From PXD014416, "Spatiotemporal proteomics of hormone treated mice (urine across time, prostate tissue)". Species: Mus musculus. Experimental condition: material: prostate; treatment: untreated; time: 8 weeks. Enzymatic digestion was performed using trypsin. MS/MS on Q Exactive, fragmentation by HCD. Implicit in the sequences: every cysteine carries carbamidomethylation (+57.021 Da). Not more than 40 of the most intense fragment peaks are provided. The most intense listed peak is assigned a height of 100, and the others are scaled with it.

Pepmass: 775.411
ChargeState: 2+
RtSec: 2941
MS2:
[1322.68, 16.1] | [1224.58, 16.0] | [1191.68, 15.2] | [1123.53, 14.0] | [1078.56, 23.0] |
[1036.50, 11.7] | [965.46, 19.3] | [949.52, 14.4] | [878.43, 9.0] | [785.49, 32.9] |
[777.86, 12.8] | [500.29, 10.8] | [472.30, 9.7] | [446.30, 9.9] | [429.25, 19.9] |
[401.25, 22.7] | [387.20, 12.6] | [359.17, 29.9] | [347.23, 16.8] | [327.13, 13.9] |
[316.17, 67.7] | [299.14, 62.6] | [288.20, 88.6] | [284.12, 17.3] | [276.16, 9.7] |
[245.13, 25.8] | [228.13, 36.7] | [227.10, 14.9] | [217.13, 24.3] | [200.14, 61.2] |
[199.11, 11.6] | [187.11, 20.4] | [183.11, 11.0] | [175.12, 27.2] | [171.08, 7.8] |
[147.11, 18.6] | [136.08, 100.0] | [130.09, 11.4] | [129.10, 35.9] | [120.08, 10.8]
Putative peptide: NLMIETTEETIKK 0.90
Modifications: none
Molecular formula: C66H116N16O24S
Species: Mus musculus
Residues the ladder does not order: N1-L2, T6-K12
Assigned peaks: 129.10 = y_1-H2O, 130.09 = y_1-NH3, 147.11 = y_1, 200.14 = a_2, 228.13 = b_2, 359.17 = b_3, 949.52 = y_8, 1078.56 = y_9, 1322.68 = y_11